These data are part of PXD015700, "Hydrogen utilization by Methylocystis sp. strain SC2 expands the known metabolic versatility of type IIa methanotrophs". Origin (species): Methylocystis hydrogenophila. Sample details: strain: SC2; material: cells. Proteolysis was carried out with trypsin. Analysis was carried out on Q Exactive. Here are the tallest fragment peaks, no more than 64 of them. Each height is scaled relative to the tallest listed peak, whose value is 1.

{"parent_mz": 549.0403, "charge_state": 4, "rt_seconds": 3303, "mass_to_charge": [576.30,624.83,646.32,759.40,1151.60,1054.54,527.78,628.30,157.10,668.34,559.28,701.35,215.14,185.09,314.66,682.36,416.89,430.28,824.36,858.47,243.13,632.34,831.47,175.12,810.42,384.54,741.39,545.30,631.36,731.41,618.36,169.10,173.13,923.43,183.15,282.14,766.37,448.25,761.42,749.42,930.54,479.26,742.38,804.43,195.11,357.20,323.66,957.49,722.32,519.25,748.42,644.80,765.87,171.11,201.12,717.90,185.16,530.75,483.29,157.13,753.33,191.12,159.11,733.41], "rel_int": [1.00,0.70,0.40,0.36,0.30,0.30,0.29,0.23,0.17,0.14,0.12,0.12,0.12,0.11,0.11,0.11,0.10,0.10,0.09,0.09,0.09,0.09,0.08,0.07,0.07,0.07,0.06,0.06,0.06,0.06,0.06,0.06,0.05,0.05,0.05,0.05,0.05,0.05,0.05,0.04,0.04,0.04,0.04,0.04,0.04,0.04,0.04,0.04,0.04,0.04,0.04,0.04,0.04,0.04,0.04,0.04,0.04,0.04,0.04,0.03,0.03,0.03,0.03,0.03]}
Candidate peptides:
#1 KGSTGQSIVSPPPFQHDLAAR	0.99
Mods: none
Chemical formula: C96H153N29O30
Precursor error: -0.8 ppm
Bond coverage: 13 of 20
Observed mass: 2192.132 Da
Peak labels: 576.30: y10 2+, 624.83: y11 2+, 646.32: b7, 759.40: b8, 1151.60: y10, 1054.54: y9, 527.78: y9 2+, 628.30: b7-H2O, 157.10: int SP-CO, 668.34: y12 2+, 559.28: b6, 185.09: int SP, 314.66: b7-H2O 2+, 682.36: y6, 416.89: y11 3+, 430.28: y4, 858.47: b9, 175.12: y1, 810.42: y7, 384.54: y10 3+, 741.39: b8-H2O, 545.30: y5, 731.41: a8, 169.10: b2-NH3, 173.13: int SI-CO, 195.11: int PP, 323.66: b7 2+, 957.49: y8, 722.32: int PPFQHD, 201.12: int SI